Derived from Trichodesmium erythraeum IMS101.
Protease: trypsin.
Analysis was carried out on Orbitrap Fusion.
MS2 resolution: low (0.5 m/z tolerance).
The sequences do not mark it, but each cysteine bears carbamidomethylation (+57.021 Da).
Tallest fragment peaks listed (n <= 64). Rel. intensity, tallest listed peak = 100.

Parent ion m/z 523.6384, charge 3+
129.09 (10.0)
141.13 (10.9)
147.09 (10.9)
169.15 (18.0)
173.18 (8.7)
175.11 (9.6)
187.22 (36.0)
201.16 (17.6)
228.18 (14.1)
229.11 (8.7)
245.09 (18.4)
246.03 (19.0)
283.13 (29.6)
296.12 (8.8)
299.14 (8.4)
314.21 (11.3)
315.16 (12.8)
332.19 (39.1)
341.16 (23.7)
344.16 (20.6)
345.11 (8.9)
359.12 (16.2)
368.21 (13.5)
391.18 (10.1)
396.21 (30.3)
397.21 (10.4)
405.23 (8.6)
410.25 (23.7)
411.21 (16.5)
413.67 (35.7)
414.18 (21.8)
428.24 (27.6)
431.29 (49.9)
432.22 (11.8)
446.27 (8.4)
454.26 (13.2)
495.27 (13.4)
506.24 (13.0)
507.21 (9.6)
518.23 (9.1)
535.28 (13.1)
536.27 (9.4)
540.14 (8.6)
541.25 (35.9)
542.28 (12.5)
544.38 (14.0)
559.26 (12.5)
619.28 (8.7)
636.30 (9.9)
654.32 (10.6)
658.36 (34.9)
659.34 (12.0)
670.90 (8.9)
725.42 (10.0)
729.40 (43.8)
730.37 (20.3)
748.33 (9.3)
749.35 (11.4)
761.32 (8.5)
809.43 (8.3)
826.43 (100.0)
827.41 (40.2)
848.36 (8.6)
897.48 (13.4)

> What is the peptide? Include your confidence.
SGTLISIAPANIVGQK
Chance of being right: 99%

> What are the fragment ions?
129.09 (y1-H2O), 147.09 (y1), 246.03 (b3), 314.21 (y3-H2O), 315.16 (y3-NH3), 332.19 (y3), 341.16 (b4-H2O), 359.12 (b4), 413.67 (y8²⁺), 431.29 (y4), 432.22 (y4 13C), 454.26 (b5-H2O), 506.24 (y10²⁺), 541.25 (b6-H2O), 542.28 (b6-H2O 13C), 544.38 (y5), 559.26 (b6), 619.28 (b13²⁺), 654.32 (b7-H2O), 658.36 (y6), 659.34 (y6 13C), 725.42 (b8-H2O), 729.40 (y7), 730.37 (y7 13C), 826.43 (y8), 827.41 (y8 13C), 897.48 (y9)